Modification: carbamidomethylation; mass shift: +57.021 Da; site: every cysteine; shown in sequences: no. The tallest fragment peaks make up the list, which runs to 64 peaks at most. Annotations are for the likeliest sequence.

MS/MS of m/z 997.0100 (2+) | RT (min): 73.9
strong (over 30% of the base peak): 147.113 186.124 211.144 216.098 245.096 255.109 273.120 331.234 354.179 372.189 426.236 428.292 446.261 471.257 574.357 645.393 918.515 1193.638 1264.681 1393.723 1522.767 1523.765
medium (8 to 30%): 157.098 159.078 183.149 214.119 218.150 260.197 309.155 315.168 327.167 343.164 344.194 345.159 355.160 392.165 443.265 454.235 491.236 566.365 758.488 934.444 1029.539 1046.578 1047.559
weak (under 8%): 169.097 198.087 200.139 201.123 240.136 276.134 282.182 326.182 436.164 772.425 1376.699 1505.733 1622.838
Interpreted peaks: 147.113 (y1), 260.197 (y2), 331.234 (y3), 446.261 (y4), 574.357 (y5), 645.393 (y6), 758.488 (y7), 918.515 (y8), 1046.578 (y9), 1193.638 (y10), 1264.681 (y11), 1393.723 (y12), 1522.767 (y13), 157.098 (b2), 372.189 (b4), 471.257 (b5), 1029.539 (y9-NH3), 1376.699 (y12-NH3), 1505.733 (y13-NH3), 240.136 (b3-H2O), 354.179 (b4-H2O), 355.160 (b4-NH3), 454.235 (b5-NH3), 344.194 (a4), 443.265 (a5), 159.078 (internal GT), 186.124 (internal NV-CO), 198.087 (internal TN-H2O), 200.139 (internal AK), 214.119 (internal NV), 216.098 (internal TN), 255.109 (internal GTN-H2O), 273.120 (internal GTN), 276.134 (internal FQ), 315.168 (internal TNV), 343.164 (internal NVE), 345.159 (internal CIA), 436.164 (internal FQC), 1523.765 (y13 M+1)
Peptide: VGTNVEEAFQCIAKDALK (prob. 99%)
Chemical formula: C86H141N23O29S; Mass error: +3.4 ppm; Intensity explained: 75%; Bonds covered: 15 of 17; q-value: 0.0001; Organism: Arabidopsis thaliana; Observed mass: 1992.005 Da; Order not shown by the fragments: V1-G2, T3-N4

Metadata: The specimen is from Arabidopsis thaliana. Conditions of this sample: strain: Col-0; material: roots; treatment: naphthyl acetic acid; dose: 5 µM; time: 3 days after treatment (17 days growth); medium: 0.3x Murashige and Skoog, 1% sucrose, liquid; extract: anti-GFP co-immunoprecipitation of crosslinked microsomes. The digest was prepared with trypsin. What were the spectra measured on? Q Exactive.